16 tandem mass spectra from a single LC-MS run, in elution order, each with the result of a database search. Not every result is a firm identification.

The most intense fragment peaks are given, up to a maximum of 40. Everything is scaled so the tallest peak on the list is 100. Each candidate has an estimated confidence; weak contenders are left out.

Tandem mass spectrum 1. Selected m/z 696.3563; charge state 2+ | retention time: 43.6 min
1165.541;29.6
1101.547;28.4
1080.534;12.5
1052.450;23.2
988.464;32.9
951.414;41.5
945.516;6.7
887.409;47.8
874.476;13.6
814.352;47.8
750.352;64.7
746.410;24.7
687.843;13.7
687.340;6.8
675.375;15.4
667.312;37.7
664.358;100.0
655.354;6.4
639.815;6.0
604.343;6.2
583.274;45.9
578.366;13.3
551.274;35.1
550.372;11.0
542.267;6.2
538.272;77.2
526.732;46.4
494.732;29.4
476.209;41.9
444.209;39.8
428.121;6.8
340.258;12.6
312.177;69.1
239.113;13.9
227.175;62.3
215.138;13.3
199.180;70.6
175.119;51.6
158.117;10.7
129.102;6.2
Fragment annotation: 175.119 [y1], 312.177 [y2], 538.272 [y4], 667.312 [y5], 814.352 [y6], 951.414 [y7], 476.209 [y7^2], 1052.450 [y8], 526.732 [y8^2], 1165.541 [y9], 583.274 [y9^2], 639.815 [y10^2], 227.175 [b2], 340.258 [b3], 578.366 [b5], 1080.534 [b9], 750.352 [y6-64], 887.409 [y7-64], 444.209 [y7-64^2], 988.464 [y8-64], 494.732 [y8-64^2], 1101.547 [y9-64], 551.274 [y9-64^2], 199.180 [a2], 550.372 [a5], 664.358 [precursor-64^2], 687.843 [precursor-17^2], 215.138 [int. LT], 239.113 [int. TH]
Candidate peptides:
  LILTHM[Oxidation]EPEHR (99%)
Error: -3.4 ppm
Source protein: TELO2-interacting protein 2 (TTI2, Q6NXR4)

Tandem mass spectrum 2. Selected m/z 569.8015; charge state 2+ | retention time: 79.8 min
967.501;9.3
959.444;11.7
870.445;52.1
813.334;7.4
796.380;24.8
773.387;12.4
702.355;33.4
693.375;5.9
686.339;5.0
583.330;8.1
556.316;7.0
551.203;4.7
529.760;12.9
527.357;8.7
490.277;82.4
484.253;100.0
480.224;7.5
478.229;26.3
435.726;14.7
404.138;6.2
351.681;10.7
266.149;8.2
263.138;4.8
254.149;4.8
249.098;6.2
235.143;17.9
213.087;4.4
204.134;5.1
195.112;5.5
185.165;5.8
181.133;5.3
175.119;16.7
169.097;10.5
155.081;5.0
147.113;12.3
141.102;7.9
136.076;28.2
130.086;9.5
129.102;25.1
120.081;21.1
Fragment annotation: 175.119 [y1], 490.277 [y4], 702.355 [y6], 351.681 [y6^2], 773.387 [y7], 870.445 [y8], 435.726 [y8^2], 967.501 [y9], 484.253 [y9^2], 141.102 [int. PA-28], 169.097 [int. PA], 195.112 [int. PP], 213.087 [int. PD], 266.149 [int. PPA], 478.229 [int. PPAPD], 120.081 [imm(F)]
Candidate peptides:
  [Carbamyl]-KPPAPDPFAR (99%)
Error: -4.1 ppm
Source protein: Rho-associated protein kinase 2 (ROCK2, O75116)

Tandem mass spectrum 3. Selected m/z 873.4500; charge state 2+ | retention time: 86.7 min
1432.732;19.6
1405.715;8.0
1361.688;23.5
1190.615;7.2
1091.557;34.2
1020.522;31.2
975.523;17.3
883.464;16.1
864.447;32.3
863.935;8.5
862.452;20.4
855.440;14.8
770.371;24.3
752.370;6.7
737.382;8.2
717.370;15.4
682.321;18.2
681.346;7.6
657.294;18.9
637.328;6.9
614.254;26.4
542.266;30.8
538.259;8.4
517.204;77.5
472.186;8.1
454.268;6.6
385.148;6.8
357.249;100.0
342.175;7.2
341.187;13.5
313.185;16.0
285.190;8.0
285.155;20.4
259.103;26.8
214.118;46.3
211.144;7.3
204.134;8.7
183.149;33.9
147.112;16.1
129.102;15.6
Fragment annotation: 147.112 [y1], 204.134 [y2], 341.187 [y3], 542.266 [y5], 657.294 [y6], 770.371 [y7], 883.464 [y8], 1020.522 [y9], 1091.557 [y10], 1190.615 [y11], 1361.688 [y13], 681.346 [y13^2], 1432.732 [y14], 214.118 [b3], 313.185 [b4], 862.452 [b10], 975.523 [b11], 129.102 [y1-18], 752.370 [y7-18], 538.259 [b7-17], 637.328 [b8-17], 285.190 [a4], 864.447 [precursor-17^2], 285.155 [int. NVA], 342.175 [int. VAGN]
Candidate peptides:
  GGVVAGNVAHILDSNHGK selected as M+1 (90%)
Source protein: Superkiller complex protein 3 (SKIC3, Q6PGP7)

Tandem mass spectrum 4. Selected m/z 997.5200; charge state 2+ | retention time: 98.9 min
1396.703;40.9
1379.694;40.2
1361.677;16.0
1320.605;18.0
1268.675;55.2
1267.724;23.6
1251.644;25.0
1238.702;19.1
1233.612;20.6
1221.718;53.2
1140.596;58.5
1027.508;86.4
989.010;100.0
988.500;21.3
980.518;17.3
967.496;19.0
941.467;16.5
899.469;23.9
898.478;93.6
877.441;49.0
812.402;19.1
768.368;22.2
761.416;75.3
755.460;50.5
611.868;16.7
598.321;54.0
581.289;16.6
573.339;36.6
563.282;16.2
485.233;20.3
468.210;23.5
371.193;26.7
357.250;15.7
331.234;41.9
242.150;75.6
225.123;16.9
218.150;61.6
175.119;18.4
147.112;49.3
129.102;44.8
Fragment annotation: 147.112 [y1], 218.150 [y2], 331.234 [y3], 573.339 [y5], 761.416 [y7], 898.478 [y8], 1027.508 [y9], 1140.596 [y10], 1268.675 [y11], 1396.703 [y12], 242.150 [b2], 371.193 [b3], 485.233 [b4], 598.321 [b5], 1233.612 [b10], 768.368 [b13^2], 129.102 [y1-18], 1251.644 [y11-17], 1379.694 [y12-17], 225.123 [b2-17], 468.210 [b4-17], 581.289 [b5-17], 988.500 [precursor-18^2], 989.010 [precursor-17^2]
Candidate peptides:
  LQENLQQLQ[Deamidated]HSTNQLAK (90%)
Error: +1.3 ppm
Source protein: Syntaxin-12 (STX12, Q86Y82)

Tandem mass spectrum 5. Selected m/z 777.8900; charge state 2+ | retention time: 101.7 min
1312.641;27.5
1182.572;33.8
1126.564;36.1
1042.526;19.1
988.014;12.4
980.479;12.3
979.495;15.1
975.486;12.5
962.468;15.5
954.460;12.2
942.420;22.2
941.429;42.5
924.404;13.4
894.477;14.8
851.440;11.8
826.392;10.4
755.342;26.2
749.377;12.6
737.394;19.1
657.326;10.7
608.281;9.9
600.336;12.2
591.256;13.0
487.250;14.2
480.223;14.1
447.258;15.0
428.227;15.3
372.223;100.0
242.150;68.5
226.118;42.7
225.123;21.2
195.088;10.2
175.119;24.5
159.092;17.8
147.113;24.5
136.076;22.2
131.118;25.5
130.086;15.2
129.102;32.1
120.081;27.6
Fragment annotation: 147.113 [y1], 372.223 [y3], 487.250 [y4], 600.336 [y5], 737.394 [y6], 851.440 [y7], 979.495 [y8], 1126.564 [y9], 1312.641 [y10], 242.150 [b2], 428.227 [b3], 954.460 [b7], 1182.572 [b9], 129.102 [y1-18], 130.086 [y1-17], 962.468 [y8-17], 225.123 [b2-17], 226.118 [int. PQ], 480.223 [int. NHLD], 120.081 [imm(F)], 159.092 [imm(W)]
Candidate peptides:
  LQWFQNHLDPQK selected as M+1 (90%)
Source protein: Translation machinery-associated protein 16 (TMA16, Q96EY4)

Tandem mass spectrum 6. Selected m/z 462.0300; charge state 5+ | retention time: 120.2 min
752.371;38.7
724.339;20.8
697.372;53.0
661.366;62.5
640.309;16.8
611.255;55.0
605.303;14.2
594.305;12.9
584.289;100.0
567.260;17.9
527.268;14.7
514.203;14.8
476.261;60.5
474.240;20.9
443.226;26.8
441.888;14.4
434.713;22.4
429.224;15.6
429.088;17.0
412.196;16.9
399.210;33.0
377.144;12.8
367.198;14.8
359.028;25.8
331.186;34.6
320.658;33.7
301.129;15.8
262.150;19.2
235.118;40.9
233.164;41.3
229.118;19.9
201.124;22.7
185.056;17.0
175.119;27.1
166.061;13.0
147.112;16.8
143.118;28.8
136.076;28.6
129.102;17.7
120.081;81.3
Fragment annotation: 175.119 [y1], 262.150 [y2], 399.210 [y3], 527.268 [y4], 584.289 [y5], 697.372 [y6], 429.224 [b3], 443.226 [b7^2], 567.260 [y5-17], 412.196 [b3-17], 640.309 [b5-17], 320.658 [b5-17^2], 434.713 [b7-17^2], 201.124 [int. ID-28], 229.118 [int. ID], 235.118 [int. PH], 301.129 [int. YH], 120.081 [imm(F)], 136.076 [imm(Y)]
Candidate peptides:
  KYHIDLDPHFN[Deamidated]DILGQHSR (95%)
Error: -4.5 ppm
Source protein: Casein kinase II subunit alpha' (CSNK2A2, P19784)

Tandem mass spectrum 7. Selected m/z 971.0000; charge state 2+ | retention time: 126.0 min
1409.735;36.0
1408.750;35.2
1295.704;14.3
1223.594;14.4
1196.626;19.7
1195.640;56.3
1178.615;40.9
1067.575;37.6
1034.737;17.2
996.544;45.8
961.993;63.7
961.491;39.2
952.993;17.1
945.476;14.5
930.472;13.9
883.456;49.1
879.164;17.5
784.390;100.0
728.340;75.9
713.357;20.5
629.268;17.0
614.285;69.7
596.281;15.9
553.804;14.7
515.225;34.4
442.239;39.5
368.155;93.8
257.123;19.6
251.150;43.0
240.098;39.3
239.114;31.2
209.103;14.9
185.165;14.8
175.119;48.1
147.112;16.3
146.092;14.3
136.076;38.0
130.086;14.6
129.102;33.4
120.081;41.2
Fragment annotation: 147.112 [y1], 442.239 [y4], 614.285 [y6], 713.357 [y7], 784.390 [y8], 883.456 [y9], 996.544 [y10], 1067.575 [y11], 1195.640 [y12], 1408.750 [y14], 257.123 [b2], 129.102 [y1-18], 130.086 [y1-17], 596.281 [y6-18], 1178.615 [y12-17], 239.114 [b2-18], 240.098 [b2-17], 368.155 [b3-17], 515.225 [b4-17], 629.268 [b5-17], 728.340 [b6-17], 961.491 [precursor-18^2], 961.993 [precursor-17^2], 209.103 [int. HA], 120.081 [imm(F)]
Candidate peptides:
  QQQFNVQALVAVGDHASK selected as M+1 (90%)
Source protein: Aspartate--tRNA ligase, cytoplasmic (DARS1, P14868)

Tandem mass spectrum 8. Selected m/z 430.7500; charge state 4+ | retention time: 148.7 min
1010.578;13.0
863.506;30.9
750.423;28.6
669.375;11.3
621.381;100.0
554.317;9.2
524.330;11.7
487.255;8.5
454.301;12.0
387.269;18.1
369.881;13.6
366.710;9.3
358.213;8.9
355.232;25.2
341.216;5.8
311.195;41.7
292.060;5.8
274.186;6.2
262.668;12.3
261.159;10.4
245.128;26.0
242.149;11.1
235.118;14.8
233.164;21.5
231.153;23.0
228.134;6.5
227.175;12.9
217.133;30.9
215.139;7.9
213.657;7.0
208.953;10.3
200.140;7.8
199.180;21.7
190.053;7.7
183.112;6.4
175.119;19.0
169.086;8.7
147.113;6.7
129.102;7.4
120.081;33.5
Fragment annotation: 175.119 [y1], 274.186 [y2], 387.269 [y3], 524.330 [y4], 262.668 [y4^2], 621.381 [y5], 311.195 [y5^2], 750.423 [y6], 863.506 [y7], 1010.578 [y8], 554.317 [y9^2], 369.881 [y9^3], 227.175 [b2], 355.232 [b3], 454.301 [b4], 366.710 [y6-18^2], 199.180 [a2], 200.140 [int. QV-28], 217.133 [int. PF-28], 228.134 [int. QV], 233.164 [int. FL-28], 235.118 [int. PH], 242.149 [int. LQ], 245.128 [int. PF], 261.159 [int. FL], 341.216 [int. LQV], 358.213 [int. PFL], 487.255 [int. PFLE], 120.081 [imm(F)]
Candidate peptides:
  LLQVASPFLEPHLVR selected as M+1 (90%)
Source protein: Nuclear pore complex protein Nup155 (NUP155, O75694)

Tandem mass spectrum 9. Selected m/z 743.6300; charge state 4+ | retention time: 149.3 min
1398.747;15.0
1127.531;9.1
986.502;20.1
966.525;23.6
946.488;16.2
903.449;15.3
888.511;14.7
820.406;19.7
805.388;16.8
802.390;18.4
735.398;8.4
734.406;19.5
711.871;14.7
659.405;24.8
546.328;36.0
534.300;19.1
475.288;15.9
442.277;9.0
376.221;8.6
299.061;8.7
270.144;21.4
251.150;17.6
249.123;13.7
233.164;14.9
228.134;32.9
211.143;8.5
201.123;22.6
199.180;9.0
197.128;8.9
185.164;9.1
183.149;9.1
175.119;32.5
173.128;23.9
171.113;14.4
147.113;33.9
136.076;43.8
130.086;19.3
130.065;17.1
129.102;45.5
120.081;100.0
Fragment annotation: 147.113 [y1], 376.221 [y3], 475.288 [y4], 546.328 [y5], 659.405 [y6], 888.511 [y8], 1398.747 [y13], 966.525 [y18^2], 129.102 [y1-18], 130.086 [y1-17], 270.144 [b3-18], 534.300 [int. PTVVH], 120.081 [imm(F)]
Candidate peptides:
  TSVQFQN[Deamidated]FSPTVVHPGDLQTQLAVQTK (35%)
  TSVQFQ[Deamidated]NFSPTVVHPGDLQTQLAVQTK (25%)
  TSVQ[Deamidated]FQNFSPTVVHPGDLQTQLAVQTK (25%)
  other (15%)
These differ only in where the modification sits.
Source protein: AP-2 complex subunit alpha-1 (AP2A1, O95782)

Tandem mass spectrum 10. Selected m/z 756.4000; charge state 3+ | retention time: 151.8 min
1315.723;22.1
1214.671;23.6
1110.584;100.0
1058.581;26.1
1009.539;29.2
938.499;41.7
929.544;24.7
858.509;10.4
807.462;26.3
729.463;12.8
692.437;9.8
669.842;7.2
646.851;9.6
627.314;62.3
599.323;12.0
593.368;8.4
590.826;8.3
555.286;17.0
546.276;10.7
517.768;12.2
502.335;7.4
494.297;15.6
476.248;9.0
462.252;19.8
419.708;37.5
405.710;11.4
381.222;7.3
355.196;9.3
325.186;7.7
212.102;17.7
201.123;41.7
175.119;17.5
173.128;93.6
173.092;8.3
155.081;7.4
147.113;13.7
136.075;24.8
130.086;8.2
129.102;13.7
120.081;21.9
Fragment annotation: 175.119 [y1], 502.335 [y4], 729.463 [y6], 858.509 [y7], 929.544 [y8], 1058.581 [y9], 1214.671 [y11], 1315.723 [y12], 627.314 [b4], 419.708 [b6^2], 476.248 [b7^2], 555.286 [b9^2], 599.323 [y11-17^2], 517.768 [b8-18^2], 546.276 [b9-18^2], 325.186 [int. PNI], 120.081 [imm(F)]
Candidate peptides:
  RWFHPNITGVEAENLLLTR selected as M+1 (85%)
  other (15%)
Source protein: Tyrosine-protein phosphatase non-receptor type 11 (PTPN11, Q06124)

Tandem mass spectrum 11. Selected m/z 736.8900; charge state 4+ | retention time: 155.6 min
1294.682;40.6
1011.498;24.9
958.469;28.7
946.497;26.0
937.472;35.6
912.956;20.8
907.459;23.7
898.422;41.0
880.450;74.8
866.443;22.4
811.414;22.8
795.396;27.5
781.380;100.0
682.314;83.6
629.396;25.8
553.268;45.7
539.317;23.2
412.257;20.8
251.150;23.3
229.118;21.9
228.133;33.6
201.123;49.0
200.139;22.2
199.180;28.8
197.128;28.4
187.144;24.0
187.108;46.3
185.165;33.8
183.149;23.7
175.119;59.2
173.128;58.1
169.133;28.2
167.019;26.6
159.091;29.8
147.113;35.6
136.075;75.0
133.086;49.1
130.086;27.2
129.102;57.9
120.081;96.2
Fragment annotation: 175.119 [y1], 553.268 [y4], 682.314 [y5], 781.380 [y6], 880.450 [y7], 1294.682 [y11], 937.472 [y17^2], 412.257 [b4], 173.128 [int. LS-28], 187.108 [int. VS], 200.139 [int. IN-28], 201.123 [int. LS], 228.133 [int. IN], 229.118 [int. VE], 120.081 [imm(F)], 136.075 [imm(Y)]
Candidate peptides:
  LAINLSSGVSGAGGTVHQPGFIVVETNYR selected as M+1 (90%)
Source protein: General transcription factor IIH subunit 4 (GTF2H4, Q92759)

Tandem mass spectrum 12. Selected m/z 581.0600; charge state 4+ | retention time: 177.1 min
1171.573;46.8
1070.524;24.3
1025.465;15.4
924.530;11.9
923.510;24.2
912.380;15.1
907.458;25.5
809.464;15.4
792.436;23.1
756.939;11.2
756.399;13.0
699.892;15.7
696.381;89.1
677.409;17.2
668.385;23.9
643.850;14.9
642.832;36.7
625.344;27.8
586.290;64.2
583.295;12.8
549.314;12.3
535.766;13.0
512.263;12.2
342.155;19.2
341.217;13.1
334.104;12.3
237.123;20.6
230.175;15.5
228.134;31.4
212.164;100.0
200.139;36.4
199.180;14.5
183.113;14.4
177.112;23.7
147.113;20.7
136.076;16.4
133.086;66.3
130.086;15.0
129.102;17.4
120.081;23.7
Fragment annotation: 147.113 [y1], 677.409 [y5], 792.436 [y6], 907.458 [y7], 1070.524 [y8], 535.766 [y8^2], 1171.573 [y9], 586.290 [y9^2], 642.832 [y10^2], 756.399 [y12^2], 342.155 [b3], 512.263 [b5], 625.344 [b6], 696.381 [b7], 809.464 [b8], 923.510 [b9], 129.102 [y1-18], 130.086 [y1-17], 668.385 [a7], 200.139 [int. IN-28], 228.134 [int. IN], 341.217 [int. INL], 120.081 [imm(F)], 136.076 [imm(Y)]
Candidate peptides:
  FGHLGLAINLITYDDRFNLK selected as M+1 (75%)
  FGHLGLAIN[Deamidated]LITYDDRFNLK (15%)
The 1 Da shift has two readings: isotope or deamidation.
Source protein: Probable ATP-dependent RNA helicase DDX6 (DDX6, P26196)

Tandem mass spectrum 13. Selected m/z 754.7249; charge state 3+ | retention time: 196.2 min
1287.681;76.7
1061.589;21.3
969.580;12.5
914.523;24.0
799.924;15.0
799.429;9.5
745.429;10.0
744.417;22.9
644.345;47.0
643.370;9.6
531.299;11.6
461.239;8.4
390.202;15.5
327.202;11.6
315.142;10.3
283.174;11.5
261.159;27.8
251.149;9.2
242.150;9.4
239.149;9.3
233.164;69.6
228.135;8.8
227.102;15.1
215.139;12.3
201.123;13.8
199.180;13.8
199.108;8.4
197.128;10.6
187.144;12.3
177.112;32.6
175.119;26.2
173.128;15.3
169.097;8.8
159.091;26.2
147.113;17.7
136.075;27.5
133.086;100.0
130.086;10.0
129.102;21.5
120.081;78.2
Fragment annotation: 175.119 [y1], 643.370 [y5], 744.417 [y6], 914.523 [y8], 1061.589 [y9], 531.299 [y9^2], 1287.681 [y11], 644.345 [y11^2], 261.159 [b2], 390.202 [b3], 461.239 [b4], 799.429 [y14-18^2], 799.924 [y14-17^2], 233.164 [a2], 173.128 [int. SL-28], 187.144 [int. IT-28], 197.128 [int. IT-18], 199.108 [int. PE-28], 201.123 [int. SL], 215.139 [int. IT], 227.102 [int. PE], 120.081 [imm(F)], 159.091 [imm(W)]
Candidate peptides:
  FIQ[Deamidated]AWQSLPEFGITHFIAR (99%)
Error: -4.6 ppm
Source protein: Fermitin family homolog 2 (FERMT2, Q96AC1)

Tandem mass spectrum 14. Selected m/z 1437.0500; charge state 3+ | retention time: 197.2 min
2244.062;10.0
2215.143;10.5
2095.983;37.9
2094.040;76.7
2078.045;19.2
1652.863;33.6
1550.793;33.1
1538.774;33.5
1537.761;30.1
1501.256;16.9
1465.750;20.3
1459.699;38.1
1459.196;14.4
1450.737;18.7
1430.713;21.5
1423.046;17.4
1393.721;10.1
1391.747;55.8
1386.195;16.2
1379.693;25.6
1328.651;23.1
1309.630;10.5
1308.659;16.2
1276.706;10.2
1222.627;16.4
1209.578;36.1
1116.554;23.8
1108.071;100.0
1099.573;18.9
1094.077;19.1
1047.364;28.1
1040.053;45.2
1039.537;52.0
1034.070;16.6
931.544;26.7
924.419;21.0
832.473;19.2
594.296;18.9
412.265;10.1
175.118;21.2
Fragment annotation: 175.118 [y1], 594.296 [y5], 924.419 [y8], 1209.578 [y11], 1308.659 [y12], 1379.693 [y13], 1450.737 [y14], 1537.761 [y15], 2094.040 [y20], 1328.651 [y25^2], 1459.196 [y27^2], 412.265 [b4], 832.473 [b8], 931.544 [b9], 1276.706 [b12], 1391.747 [b13], 1652.863 [b15], 2078.045 [b19], 1039.537 [b19^2], 2215.143 [b20], 1108.071 [b20^2], 1386.195 [b25^2], 1099.573 [b20-17^2], 1430.713 [precursor-18^3], 1459.699 [y27^2+i], 1538.774 [y15+i]
Candidate peptides:
  RAALPSHVVTMLDNFPTNLHPMSQLSAAVTALNSESNFAR selected as M+1 (50%)
  RAALPSHVVTMLDNFPTNLHPMSQ[Deamidated]LSAAVTALNSESNFAR (35%)
The 1 Da shift has two readings: isotope or deamidation.
Source protein: Citrate synthase, mitochondrial (CS, O75390)

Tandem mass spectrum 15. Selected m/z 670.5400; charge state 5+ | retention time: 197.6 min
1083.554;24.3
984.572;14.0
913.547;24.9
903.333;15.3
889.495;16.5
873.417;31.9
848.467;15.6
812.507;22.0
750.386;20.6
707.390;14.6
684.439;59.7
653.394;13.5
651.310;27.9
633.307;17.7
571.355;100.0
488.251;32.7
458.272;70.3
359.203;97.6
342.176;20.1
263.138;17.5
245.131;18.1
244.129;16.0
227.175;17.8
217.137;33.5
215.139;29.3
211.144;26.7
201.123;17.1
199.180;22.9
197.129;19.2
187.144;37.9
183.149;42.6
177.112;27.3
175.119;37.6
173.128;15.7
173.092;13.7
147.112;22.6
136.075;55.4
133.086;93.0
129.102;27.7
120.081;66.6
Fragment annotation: 175.119 [y1], 359.203 [y3], 458.272 [y4], 571.355 [y5], 684.439 [y6], 913.547 [y8], 984.572 [y9], 245.131 [b2], 488.251 [b5], 651.310 [b6], 750.386 [b7], 342.176 [y3-17], 633.307 [b6-18], 217.137 [a2], 173.092 [int. TA], 183.149 [int. PL-28], 187.144 [int. IT-28], 197.129 [int. VP], 199.180 [int. LL-28], 211.144 [int. PL], 215.139 [int. IT], 227.175 [int. LL], 244.129 [int. TAA], 263.138 [int. YV], 120.081 [imm(F)], 136.075 [imm(Y)]
Candidate peptides:
  MITAAYVPLPTYHN[Deamidated]LFPDSMTATQLLVPSR (75%)
  MITAAYVPLPTYHNLFPDSMTATQLLVPSR selected as M+1 (10%)
The 1 Da shift has two readings: isotope or deamidation.
Source protein: RNA-binding protein 39 (RBM39, Q14498)

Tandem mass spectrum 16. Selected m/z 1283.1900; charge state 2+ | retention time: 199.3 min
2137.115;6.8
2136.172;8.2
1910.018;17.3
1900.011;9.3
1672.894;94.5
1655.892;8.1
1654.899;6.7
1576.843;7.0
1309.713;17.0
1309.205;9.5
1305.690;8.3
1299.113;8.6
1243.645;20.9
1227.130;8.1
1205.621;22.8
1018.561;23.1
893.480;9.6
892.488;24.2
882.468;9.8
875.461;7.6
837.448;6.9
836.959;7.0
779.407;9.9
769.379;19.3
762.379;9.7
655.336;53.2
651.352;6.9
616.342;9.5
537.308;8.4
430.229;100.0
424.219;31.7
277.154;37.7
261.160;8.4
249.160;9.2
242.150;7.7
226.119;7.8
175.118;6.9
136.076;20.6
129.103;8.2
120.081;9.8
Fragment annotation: 430.229 [y4], 655.336 [y6], 769.379 [y7], 882.468 [y8], 1205.621 [y11], 1672.894 [y16], 836.959 [y16^2], 893.480 [y17^2], 1900.011 [y18], 277.154 [b2], 424.219 [b3], 537.308 [b4], 779.407 [b6], 892.488 [b7], 1910.018 [b17], 129.103 [y1-18], 1654.899 [y16-18], 1655.892 [y16-17], 762.379 [b6-17], 875.461 [b7-17], 1243.645 [b11-17], 249.160 [a2], 226.119 [int. PQ], 242.150 [int. LQ], 261.160 [int. LF], 120.081 [imm(F)], 136.076 [imm(Y)]
Candidate peptides:
  YLFLQNLPSALVSHVLNPQPGEK selected as M+1 (90%)
Source protein: tRNA (cytosine(72)-C(5))-methyltransferase NSUN6 (NSUN6, Q8TEA1)

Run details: Biological source: Homo sapiens. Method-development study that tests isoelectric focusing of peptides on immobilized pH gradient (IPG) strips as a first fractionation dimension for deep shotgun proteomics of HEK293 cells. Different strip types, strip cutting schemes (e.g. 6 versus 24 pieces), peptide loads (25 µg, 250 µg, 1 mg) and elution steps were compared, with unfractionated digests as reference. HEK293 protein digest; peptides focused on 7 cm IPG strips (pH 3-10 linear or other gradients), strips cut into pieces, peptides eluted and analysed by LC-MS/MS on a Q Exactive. Digestion of the proteins employed trypsin. Peptide fragmentation: HCD.